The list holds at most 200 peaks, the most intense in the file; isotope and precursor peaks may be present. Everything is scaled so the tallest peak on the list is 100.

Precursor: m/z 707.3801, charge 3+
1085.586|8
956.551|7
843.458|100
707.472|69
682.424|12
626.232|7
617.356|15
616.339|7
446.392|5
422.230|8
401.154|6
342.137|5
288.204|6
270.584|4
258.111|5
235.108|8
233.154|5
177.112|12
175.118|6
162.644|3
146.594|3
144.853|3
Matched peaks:
175.118 → y1
288.204 → y2
617.356 → y5
843.458 → y7
422.230 → y7++
956.551 → y8
1085.586 → y9
235.108 → b2
258.111 → internal QE
Sequence: YAFALELVQELPESIELR
ID confidence: probable
Next best: none
Molecular formula: C98H154N22O30
Monoisotopic mass: 2119.1201 Da
Explained intensity: 53%
Bonds covered: 7 of 17
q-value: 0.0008
Neutral mass: 2119.118 Da
Order not fixed by the main ion series: Y1-A2, F3-Q9, P12-E13, S14-E16

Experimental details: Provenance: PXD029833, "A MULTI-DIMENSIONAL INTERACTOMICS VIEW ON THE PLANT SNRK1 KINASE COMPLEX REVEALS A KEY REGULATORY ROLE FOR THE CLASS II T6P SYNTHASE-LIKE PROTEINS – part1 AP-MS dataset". The specimen is from Arabidopsis thaliana. Protease: trypsin.